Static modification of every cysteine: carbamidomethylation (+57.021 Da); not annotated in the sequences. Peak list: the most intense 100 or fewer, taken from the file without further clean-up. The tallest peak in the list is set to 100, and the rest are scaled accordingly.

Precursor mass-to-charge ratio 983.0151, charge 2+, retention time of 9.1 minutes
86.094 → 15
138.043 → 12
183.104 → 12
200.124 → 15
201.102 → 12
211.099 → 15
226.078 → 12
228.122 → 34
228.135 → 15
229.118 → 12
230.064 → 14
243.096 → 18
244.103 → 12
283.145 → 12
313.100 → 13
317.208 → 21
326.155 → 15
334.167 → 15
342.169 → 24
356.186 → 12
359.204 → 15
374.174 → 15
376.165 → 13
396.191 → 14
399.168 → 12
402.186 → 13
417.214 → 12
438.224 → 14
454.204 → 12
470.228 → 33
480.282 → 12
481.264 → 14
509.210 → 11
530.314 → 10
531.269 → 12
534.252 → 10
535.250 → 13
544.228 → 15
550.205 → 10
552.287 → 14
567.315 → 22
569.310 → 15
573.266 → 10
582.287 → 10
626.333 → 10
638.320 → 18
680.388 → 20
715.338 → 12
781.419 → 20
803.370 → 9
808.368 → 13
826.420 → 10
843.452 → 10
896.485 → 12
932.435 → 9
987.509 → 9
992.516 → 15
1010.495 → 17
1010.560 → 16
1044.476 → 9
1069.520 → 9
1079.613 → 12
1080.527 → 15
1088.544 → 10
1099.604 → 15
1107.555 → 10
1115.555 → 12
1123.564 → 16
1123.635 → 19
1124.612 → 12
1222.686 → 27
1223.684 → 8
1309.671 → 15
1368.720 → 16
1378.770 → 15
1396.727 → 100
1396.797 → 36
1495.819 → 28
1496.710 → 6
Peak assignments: no ion series assigned
Proposed peptide: not identified
Measured neutral mass: 1964.016 Da

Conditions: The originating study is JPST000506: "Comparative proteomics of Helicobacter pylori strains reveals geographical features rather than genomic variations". Conditions of this sample: organism: Helicobacter pylori. Digestion enzyme: trypsin.